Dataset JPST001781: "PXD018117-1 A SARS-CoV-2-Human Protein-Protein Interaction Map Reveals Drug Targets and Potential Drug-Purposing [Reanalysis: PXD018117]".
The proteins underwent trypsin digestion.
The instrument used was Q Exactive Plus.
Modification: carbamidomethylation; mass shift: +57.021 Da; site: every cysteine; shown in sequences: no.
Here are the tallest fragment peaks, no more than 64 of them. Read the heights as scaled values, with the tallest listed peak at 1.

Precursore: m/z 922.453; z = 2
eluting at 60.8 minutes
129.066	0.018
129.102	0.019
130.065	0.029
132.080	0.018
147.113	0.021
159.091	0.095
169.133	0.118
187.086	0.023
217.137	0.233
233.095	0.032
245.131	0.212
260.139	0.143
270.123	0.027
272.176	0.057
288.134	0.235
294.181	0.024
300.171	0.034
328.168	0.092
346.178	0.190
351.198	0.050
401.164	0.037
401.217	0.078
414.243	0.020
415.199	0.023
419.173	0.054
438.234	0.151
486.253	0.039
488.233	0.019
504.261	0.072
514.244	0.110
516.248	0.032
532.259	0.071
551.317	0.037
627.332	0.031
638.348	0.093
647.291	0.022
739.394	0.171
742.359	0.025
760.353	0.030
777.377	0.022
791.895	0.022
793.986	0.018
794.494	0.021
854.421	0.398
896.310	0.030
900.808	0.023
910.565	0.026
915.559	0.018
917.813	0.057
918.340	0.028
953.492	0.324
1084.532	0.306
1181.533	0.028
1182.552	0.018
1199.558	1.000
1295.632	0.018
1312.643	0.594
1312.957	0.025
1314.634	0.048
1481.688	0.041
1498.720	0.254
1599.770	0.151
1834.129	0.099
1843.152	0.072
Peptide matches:
  IMTWLDMVDTSLSGFK | 99%
Intensity explained: 86%
Cleavages seen: 14 of 15
Marked peaks:
129.066	0.018 = unknown
129.102	0.019 = y1-H2O
130.065	0.029 = unknown
132.080	0.018 = unknown
147.113	0.021 = y1
159.091	0.095 = imm W
169.133	0.118 = unknown
187.086	0.023 = unknown
217.137	0.233 = a2
233.095	0.032 = internal MT
245.131	0.212 = b2
260.139	0.143 = internal TW-CO
270.123	0.027 = internal TW-H2O
272.176	0.057 = internal WL-CO
288.134	0.235 = internal TW
294.181	0.024 = y2
300.171	0.034 = internal WL
328.168	0.092 = b3-H2O
346.178	0.190 = b3
351.198	0.050 = y3
401.164	0.037 = internal MTW-H2O
401.217	0.078 = internal TWL
414.243	0.020 = unknown
415.199	0.023 = internal WLD
419.173	0.054 = internal MTW
438.234	0.151 = y4
486.253	0.039 = unknown
488.233	0.019 = unknown
504.261	0.072 = a4
514.244	0.110 = b4-H2O
516.248	0.032 = internal TWLD
532.259	0.071 = b4
551.317	0.037 = y5
627.332	0.031 = b5-H2O
638.348	0.093 = y6
647.291	0.022 = unknown
739.394	0.171 = y7
742.359	0.025 = b6-H2O
760.353	0.030 = unknown
777.377	0.022 = unknown
791.895	0.022 = unknown
793.986	0.018 = unknown
794.494	0.021 = unknown
854.421	0.398 = y8
896.310	0.030 = unknown
900.808	0.023 = unknown
910.565	0.026 = unknown
915.559	0.018 = unknown
917.813	0.057 = unknown
918.340	0.028 = unknown
953.492	0.324 = y9
1084.532	0.306 = y10
1181.533	0.028 = unknown
1182.552	0.018 = unknown
1199.558	1.000 = y11
1295.632	0.018 = unknown
1312.643	0.594 = y12
1312.957	0.025 = unknown
1314.634	0.048 = unknown
1481.688	0.041 = y13-NH3
1498.720	0.254 = y13
1599.770	0.151 = y14
1834.129	0.099 = unknown
1843.152	0.072 = unknown